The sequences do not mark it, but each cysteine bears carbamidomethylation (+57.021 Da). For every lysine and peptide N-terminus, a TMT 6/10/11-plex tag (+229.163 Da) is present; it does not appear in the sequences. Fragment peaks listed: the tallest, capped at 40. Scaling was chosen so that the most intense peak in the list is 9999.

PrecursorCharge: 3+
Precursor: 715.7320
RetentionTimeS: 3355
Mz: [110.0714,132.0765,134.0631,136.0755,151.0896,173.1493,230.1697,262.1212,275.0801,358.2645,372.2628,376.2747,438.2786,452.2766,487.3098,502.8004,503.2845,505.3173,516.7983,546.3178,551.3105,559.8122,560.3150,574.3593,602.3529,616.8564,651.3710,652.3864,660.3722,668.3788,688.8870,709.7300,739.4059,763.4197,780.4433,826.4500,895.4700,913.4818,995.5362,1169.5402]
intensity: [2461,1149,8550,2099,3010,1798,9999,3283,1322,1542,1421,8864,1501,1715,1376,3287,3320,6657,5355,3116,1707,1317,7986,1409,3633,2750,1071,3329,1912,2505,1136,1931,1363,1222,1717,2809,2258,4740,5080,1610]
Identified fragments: 376.2747: y(1)+; 505.3173: y(2)+; 668.3788: y(3)+; 826.4500: y(5)+; 913.4818: y(6)+; 372.2628: b(3)++; 452.2766: b(4)++; 516.7983: b(5)++; 560.3150: b(6)++; 616.8564: b(7)++; 660.3722: b(8)++; 688.8870: b(9)++; 739.4059: b(10)++; 358.2645: y(1)-H2O+; 487.3098: y(2)-H2O+; 895.4700: y(6)-H2O+; 551.3105: b(6)-H2O++; 651.3710: b(8)-H2O++; 709.7300: precursor-H2O+++; 136.0755: Y immonium; 230.1697: cleaved tag
Assignment: KGVCESISGTYEK
Assignment confidence: high, 99%
Monoisotopic mass: 2144.1756 Da
Explained intensity: 58%
Precursor neutral mass: 2144.174 Da

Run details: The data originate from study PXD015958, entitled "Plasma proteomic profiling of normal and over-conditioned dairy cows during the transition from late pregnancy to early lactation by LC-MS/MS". The material is from Bos taurus. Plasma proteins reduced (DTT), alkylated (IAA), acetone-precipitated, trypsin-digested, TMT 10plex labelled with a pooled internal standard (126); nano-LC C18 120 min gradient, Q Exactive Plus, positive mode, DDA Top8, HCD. Recorded for this sample: strain: Holstein; material: blood plasma. Protease for the digest: trypsin. The instrument used was Q Exactive Plus.